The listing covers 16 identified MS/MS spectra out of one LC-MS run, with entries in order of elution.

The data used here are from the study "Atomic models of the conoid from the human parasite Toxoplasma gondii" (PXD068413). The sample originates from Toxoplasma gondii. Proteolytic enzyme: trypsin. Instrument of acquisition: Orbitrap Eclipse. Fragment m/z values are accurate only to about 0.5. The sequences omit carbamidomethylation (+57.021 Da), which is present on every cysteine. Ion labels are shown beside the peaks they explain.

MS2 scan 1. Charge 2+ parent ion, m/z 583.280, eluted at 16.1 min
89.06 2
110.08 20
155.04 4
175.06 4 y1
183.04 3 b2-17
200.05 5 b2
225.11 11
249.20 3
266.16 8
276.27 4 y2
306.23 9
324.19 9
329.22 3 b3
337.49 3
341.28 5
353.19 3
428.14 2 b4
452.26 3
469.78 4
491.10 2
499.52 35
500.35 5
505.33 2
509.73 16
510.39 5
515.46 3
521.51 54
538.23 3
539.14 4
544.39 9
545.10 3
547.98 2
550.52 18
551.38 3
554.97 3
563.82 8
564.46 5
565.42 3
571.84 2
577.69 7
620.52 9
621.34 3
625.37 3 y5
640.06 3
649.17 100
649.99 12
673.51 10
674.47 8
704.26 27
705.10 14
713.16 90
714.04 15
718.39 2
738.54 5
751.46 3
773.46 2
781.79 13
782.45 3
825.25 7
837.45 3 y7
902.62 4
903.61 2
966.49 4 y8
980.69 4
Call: AQEVLM(+15.99)SDTR
Chance of being right: 0.90
PTMs: oxidation on M6
Formula: C46H80N14O19S
Explained intensity: 5%
Backbone bonds with an ion: 6 of 9

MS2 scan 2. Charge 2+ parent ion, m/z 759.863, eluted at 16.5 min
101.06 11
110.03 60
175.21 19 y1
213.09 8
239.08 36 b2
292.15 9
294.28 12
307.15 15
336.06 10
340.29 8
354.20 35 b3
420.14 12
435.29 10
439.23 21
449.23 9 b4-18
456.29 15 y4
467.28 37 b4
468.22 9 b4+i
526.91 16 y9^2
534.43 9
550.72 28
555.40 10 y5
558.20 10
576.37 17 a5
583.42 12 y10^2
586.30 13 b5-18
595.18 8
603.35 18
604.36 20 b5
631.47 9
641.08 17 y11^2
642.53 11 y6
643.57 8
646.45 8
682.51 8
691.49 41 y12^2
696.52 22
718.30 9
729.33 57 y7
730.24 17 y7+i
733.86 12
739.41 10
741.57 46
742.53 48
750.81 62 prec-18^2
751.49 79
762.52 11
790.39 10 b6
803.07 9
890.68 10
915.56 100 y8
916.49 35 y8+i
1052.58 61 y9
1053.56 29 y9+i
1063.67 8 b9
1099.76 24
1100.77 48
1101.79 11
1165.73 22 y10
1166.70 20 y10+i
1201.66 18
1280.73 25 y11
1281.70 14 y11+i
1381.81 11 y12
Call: HTDLHWSSVGHSR
Chance of being right: 0.99
PTMs: none
Formula: C65H95N23O20
Explained intensity: 55%
Backbone bonds with an ion: 10 of 12

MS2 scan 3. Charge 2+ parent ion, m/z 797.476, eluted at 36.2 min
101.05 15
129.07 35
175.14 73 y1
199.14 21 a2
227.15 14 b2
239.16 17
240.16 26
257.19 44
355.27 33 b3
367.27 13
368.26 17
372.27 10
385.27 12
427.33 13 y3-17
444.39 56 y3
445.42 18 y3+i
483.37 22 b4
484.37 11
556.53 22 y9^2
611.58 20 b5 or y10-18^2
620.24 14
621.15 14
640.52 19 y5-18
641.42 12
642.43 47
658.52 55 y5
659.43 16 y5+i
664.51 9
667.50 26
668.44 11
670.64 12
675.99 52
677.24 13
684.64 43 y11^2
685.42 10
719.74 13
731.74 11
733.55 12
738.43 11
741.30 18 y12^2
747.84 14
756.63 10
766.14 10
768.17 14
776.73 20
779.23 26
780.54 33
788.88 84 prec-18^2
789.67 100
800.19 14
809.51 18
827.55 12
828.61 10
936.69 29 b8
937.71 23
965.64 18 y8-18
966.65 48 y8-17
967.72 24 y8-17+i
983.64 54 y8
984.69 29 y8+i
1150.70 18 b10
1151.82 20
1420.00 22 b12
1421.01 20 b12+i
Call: LIQQKPLDVDLRR
Chance of being right: 0.99
PTMs: none
Formula: C70H124N22O20
Explained intensity: 50%
Backbone bonds with an ion: 8 of 12

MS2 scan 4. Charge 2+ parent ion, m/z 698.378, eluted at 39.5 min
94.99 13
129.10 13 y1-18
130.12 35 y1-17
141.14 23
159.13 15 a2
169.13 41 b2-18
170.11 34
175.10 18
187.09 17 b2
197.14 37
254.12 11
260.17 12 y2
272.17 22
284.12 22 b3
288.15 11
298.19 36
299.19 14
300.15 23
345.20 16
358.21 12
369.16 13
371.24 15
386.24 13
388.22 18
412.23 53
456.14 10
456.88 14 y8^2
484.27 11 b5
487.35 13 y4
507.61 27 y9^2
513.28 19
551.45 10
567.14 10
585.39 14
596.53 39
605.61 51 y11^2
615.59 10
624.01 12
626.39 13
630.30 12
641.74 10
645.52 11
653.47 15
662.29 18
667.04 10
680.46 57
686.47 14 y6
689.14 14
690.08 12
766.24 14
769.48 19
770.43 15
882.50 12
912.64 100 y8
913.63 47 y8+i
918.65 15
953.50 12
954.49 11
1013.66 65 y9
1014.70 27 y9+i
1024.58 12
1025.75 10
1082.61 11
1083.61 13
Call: GEPVTPEQAQVLK
Chance of being right: 0.95
PTMs: none
Formula: C61H102N16O21
Explained intensity: 39%
Backbone bonds with an ion: 7 of 12

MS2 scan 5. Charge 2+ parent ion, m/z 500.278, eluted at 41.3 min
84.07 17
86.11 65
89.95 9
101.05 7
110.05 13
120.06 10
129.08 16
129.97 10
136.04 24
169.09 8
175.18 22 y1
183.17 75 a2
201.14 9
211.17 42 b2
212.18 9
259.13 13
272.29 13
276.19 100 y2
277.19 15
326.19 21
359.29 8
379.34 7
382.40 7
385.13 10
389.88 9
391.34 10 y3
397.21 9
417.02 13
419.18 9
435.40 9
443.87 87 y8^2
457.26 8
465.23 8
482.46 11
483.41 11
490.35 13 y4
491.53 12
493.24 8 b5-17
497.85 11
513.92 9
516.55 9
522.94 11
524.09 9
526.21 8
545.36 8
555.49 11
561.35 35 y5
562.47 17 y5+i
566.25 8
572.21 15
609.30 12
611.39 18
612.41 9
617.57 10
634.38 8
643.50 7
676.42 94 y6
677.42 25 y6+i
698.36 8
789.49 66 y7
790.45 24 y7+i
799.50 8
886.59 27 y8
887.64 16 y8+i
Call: LPLDAVDTR
Chance of being right: 0.99
PTMs: none
Formula: C43H74N12O15
Explained intensity: 54%
Backbone bonds with an ion: 8 of 8

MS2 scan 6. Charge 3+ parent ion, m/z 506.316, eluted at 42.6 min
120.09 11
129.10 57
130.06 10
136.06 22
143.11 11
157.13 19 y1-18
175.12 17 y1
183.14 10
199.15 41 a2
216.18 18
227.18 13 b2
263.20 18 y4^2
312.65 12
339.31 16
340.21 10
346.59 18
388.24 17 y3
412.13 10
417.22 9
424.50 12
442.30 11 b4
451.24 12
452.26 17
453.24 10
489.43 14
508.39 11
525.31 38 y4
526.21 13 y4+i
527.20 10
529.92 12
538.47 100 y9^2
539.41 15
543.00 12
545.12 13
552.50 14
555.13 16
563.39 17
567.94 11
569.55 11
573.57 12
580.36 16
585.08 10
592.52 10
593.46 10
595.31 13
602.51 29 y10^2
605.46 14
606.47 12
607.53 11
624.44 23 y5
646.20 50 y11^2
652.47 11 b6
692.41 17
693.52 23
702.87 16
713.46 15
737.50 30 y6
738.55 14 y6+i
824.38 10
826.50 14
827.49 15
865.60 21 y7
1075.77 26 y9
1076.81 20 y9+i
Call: LLSKPLQLVHVNR
Chance of being right: 0.99
PTMs: none
Formula: C69H121N21O17
Explained intensity: 45%
Backbone bonds with an ion: 9 of 12

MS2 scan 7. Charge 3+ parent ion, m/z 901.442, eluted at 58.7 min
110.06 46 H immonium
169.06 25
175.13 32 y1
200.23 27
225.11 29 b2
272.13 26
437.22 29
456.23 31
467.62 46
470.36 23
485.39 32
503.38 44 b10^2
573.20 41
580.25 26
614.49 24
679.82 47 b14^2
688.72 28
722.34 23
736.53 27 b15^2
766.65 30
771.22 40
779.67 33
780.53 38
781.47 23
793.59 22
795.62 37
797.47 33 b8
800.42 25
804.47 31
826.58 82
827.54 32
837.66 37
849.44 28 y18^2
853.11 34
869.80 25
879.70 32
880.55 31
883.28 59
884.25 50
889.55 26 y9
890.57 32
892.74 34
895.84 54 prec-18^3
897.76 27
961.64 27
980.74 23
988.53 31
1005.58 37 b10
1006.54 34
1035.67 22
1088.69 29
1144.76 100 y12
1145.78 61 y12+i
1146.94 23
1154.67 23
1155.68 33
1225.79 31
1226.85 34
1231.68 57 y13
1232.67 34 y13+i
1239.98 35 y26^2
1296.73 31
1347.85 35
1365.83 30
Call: HSLADSADHAPAQGLSPSASALSGDLAR
Chance of being right: 0.90
PTMs: none
Formula: C112H180N36O42
Explained intensity: 31%
Backbone bonds with an ion: 8 of 27

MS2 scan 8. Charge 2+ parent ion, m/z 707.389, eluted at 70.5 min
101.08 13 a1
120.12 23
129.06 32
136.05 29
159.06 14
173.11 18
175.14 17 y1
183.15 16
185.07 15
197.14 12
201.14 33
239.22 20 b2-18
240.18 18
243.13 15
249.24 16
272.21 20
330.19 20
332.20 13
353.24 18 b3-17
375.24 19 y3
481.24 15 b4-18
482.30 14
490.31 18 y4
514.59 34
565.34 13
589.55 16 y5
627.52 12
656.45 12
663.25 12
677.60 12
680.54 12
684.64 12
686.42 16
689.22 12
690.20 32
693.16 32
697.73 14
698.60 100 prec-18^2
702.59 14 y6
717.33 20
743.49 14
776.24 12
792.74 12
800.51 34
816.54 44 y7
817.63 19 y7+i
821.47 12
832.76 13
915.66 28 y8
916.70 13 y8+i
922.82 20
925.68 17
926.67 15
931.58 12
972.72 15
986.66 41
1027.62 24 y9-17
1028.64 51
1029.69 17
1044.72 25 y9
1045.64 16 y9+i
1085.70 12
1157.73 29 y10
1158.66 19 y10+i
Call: QQIEVNLVDLSR
Chance of being right: 0.99
PTMs: none
Formula: C60H104N18O21
Explained intensity: 35%
Backbone bonds with an ion: 9 of 11

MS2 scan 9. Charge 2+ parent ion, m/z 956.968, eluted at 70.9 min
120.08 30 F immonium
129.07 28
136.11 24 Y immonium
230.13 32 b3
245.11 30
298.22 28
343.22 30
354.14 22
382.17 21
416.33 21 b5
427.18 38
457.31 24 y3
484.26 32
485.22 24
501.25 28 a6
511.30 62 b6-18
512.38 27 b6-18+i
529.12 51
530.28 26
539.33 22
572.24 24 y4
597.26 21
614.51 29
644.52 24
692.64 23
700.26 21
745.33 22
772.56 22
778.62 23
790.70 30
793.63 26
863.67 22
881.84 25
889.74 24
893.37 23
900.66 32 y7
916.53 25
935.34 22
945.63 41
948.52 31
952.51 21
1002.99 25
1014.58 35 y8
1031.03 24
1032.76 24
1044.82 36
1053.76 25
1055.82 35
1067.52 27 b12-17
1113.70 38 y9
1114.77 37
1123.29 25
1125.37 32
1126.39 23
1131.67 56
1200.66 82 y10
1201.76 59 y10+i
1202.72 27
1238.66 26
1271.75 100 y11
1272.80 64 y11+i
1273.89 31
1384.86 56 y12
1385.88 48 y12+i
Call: GGDEGLLASVNAEKDYFK
Chance of being right: 0.99
PTMs: none
Formula: C84H129N21O30
Explained intensity: 39%
Backbone bonds with an ion: 10 of 17

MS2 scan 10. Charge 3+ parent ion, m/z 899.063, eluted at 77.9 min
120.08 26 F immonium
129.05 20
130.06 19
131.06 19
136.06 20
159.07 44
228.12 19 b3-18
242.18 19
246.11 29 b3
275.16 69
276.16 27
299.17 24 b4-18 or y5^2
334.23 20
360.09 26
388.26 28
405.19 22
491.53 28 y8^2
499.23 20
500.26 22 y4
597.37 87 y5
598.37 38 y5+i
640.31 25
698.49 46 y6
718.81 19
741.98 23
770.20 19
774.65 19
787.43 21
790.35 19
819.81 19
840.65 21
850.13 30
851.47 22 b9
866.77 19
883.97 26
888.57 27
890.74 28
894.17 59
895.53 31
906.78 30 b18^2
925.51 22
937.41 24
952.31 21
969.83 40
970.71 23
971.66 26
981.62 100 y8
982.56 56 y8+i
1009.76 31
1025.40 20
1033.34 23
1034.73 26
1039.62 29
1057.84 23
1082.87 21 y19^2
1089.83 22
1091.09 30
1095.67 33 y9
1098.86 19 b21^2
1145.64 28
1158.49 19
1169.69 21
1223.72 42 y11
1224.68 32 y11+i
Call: SASAQSFDGACGFWGANPWTPHTSR
Chance of being right: 0.90
PTMs: only the fixed ones
Formula: C118H163N35O37S
Explained intensity: 36%
Backbone bonds with an ion: 10 of 24

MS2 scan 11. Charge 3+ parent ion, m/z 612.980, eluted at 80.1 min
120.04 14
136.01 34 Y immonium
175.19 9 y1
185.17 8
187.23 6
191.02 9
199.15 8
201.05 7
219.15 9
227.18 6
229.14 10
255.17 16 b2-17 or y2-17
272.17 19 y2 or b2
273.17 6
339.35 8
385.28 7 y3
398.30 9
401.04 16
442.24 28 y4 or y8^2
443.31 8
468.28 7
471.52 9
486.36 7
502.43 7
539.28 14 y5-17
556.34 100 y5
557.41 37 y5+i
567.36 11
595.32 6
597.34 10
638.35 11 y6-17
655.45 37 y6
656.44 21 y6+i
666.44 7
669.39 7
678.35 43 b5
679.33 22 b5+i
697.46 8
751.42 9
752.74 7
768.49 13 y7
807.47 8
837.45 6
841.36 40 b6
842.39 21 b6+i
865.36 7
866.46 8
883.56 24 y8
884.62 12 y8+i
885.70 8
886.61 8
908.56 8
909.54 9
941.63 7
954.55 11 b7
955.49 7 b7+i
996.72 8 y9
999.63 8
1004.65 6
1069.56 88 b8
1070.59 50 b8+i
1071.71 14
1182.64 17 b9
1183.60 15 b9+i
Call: DRYNEYLDLVNGLPR
Chance of being right: 0.99
PTMs: none
Formula: C81H125N23O26
Explained intensity: 69%
Backbone bonds with an ion: 8 of 14

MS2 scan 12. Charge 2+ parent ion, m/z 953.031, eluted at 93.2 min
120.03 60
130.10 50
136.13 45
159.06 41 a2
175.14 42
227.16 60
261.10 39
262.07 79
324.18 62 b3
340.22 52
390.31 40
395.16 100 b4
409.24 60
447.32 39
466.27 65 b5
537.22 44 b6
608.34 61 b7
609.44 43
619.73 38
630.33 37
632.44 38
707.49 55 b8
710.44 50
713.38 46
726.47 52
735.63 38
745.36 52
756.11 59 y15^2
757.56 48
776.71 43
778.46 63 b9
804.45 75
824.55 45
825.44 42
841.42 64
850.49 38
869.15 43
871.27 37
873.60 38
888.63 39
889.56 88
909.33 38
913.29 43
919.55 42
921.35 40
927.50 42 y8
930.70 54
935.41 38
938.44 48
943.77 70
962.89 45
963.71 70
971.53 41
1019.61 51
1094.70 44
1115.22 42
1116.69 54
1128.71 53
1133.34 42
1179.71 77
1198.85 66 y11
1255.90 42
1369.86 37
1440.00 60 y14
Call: DAHAAAAVATVNALQQLLK
Chance of being right: 0.90
PTMs: none
Formula: C83H141N25O26
Explained intensity: 22%
Backbone bonds with an ion: 8 of 18

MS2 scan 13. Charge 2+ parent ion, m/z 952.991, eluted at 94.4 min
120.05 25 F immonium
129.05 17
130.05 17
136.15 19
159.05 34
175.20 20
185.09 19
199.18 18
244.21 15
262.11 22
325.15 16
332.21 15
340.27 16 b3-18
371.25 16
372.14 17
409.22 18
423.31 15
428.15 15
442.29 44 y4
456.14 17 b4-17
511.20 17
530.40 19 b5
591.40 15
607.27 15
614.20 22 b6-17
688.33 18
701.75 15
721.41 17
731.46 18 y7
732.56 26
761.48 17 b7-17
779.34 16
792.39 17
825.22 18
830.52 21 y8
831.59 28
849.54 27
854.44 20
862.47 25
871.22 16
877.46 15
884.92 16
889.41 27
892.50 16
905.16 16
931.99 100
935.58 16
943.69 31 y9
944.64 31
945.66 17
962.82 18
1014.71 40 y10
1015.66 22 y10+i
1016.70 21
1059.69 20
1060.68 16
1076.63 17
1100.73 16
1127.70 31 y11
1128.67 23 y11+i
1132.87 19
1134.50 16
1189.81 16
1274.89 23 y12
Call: WNGDGTFLAIVDSSPVVK
Chance of being right: 0.90
PTMs: none
Formula: C87H133N21O27
Explained intensity: 27%
Backbone bonds with an ion: 8 of 17

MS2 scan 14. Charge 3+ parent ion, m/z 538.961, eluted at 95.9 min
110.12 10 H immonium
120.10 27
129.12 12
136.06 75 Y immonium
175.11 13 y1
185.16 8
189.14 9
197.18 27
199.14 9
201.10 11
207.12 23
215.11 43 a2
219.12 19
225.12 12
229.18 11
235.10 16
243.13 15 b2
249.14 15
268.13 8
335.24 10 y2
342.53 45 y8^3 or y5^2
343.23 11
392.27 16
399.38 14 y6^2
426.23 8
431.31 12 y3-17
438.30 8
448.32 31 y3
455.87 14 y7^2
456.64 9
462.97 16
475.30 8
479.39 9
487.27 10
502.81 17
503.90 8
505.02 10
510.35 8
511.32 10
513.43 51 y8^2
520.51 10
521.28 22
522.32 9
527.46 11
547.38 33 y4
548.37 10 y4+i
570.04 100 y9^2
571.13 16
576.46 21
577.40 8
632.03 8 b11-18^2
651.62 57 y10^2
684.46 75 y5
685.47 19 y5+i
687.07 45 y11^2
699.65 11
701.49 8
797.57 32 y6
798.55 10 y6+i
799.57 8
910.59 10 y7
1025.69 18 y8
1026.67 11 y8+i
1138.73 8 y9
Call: ELAYLDLLHVICR
Chance of being right: 0.99
PTMs: only the fixed ones
Formula: C73H119N19O20S
Explained intensity: 62%
Backbone bonds with an ion: 11 of 12

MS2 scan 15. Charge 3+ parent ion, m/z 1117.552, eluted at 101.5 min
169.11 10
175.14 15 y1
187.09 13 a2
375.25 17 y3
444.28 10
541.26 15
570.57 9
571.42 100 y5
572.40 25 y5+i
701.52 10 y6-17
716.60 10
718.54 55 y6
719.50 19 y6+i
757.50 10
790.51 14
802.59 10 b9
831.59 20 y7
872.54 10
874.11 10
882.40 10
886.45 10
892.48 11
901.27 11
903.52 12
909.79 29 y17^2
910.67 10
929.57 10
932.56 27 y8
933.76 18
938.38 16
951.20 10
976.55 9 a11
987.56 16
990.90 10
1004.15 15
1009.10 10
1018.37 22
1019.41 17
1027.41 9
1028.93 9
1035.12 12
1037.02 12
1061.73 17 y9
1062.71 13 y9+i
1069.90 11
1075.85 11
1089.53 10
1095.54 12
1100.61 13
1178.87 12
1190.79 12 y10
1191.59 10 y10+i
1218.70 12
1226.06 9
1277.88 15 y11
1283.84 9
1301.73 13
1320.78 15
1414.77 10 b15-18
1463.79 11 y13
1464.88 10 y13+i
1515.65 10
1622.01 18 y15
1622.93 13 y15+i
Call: TLPGAFAGSSDLDAETPVGTGESEETLFPVSLR
Chance of being right: 0.90
PTMs: none
Formula: C146H228N36O54
Explained intensity: 49%
Backbone bonds with an ion: 13 of 32

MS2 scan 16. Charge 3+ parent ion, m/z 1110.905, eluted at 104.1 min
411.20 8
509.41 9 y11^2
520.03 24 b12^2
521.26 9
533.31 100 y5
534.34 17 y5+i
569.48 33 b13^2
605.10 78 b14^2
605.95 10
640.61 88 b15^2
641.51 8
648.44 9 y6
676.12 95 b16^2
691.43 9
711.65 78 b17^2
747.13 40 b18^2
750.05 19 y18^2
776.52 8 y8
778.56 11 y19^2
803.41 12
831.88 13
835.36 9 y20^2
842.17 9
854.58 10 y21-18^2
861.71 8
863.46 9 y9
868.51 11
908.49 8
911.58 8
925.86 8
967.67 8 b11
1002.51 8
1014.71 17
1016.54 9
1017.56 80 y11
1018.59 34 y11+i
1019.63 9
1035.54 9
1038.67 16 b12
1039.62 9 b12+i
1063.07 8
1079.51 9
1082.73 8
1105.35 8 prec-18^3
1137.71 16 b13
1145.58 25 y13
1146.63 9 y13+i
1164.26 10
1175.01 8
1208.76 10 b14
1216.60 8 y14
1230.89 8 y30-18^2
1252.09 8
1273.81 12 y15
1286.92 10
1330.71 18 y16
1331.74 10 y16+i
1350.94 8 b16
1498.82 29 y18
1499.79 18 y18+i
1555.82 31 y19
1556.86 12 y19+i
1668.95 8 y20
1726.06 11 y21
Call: LPGGASGLSLNAVAAAAALGLGPAGGAGAPGSGADPSSSR
Chance of being right: 0.90
PTMs: none
Formula: C140H232N44O50
Explained intensity: 81%
Backbone bonds with an ion: 21 of 39